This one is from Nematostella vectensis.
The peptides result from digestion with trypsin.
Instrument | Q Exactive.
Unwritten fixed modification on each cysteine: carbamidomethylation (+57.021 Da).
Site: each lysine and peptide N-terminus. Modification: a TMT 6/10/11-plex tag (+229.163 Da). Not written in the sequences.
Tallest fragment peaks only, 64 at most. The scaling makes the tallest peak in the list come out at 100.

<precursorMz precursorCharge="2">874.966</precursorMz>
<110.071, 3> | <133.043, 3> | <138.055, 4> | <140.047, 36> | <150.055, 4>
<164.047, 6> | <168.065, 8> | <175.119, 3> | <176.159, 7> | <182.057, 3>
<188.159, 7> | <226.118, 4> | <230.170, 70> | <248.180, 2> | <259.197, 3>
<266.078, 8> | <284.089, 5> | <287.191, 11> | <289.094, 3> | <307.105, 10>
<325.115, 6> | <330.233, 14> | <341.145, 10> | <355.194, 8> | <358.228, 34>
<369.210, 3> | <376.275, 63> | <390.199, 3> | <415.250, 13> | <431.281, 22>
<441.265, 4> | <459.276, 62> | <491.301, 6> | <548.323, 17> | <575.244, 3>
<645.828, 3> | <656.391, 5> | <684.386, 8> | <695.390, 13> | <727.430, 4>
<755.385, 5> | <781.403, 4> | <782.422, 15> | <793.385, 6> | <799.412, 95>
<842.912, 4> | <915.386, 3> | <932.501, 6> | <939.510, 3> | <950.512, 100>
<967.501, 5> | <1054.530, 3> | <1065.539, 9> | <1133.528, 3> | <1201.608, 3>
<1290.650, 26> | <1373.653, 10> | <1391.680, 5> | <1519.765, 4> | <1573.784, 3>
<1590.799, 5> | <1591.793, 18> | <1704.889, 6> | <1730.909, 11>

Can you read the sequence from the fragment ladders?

Precursor: m/z 874.966; charge: 2+; neutral mass: 1747.917 Da.

Beginning at water plus a proton (19.018), read the y ions from the C-terminus:
y1 376.275: +357.257 = K(+229.16)
y2 491.301: +115.026 = D
y3 548.323: +57.022 = G
y4 695.390: +147.067 = F
y5 782.422: +87.032 = S
y7 950.512: +168.090 = a gap, perhaps A + P
y8 1065.539: +115.027 = D
y10 1290.650: +225.111 = a gap, perhaps P + Q
Spacing between the final y ion and MH+: 458.27 = a gap, perhaps Q + T, after taking off the terminal +229.16

Start at 1.007 (a proton) and follow the b series from the N-terminus:
b1 287.191: +286.184 = G with the terminal +229.16
b2 358.228: +71.037 = A
b3 459.276: +101.048 = T
b5 684.386: +225.110 = a gap, perhaps P + Q
b6 799.412: +115.026 = D
b8 967.501: +168.089 = a gap, perhaps A + P
b9 1054.530: +87.029 = S
b10 1201.608: +147.078 = F
b12 1373.653: +172.045 = a gap, perhaps D + G
The whole peptide (MH+ - H2O) lies 357.26 above the last b ion, matching K(+229.16)

Sequence with mass gaps: GAT<gap 225.110>D<gap 168.089>SFGDK.

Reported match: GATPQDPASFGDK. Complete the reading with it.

225.110 = PQ (calculated 225.111)
168.089 = PA (calculated 168.090)
The peptide's calculated mass is 1747.915 Da.

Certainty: 99%
Fragment ions: 226.118 is int PQ, 230.170 is tag ion, 259.197 is a1, 287.191 is b1, 330.233 is a2, 341.145 is int PQD, 358.228 is b2, 376.275 is y1, 431.281 is a3, 441.265 is b3-H2O, 459.276 is b3, 491.301 is y2, 548.323 is y3, 575.244 is int PASFGD, 645.828 is y10++, 656.391 is a5, 684.386 is b5, 695.390 is y4, 781.403 is b6-H2O, 782.422 is y5, 799.412 is b6, 932.501 is y7-H2O, 939.510 is a8, 950.512 is y7, 967.501 is b8, 1054.530 is b9, 1065.539 is y8, 1201.608 is b10, 1290.650 is y10, 1373.653 is b12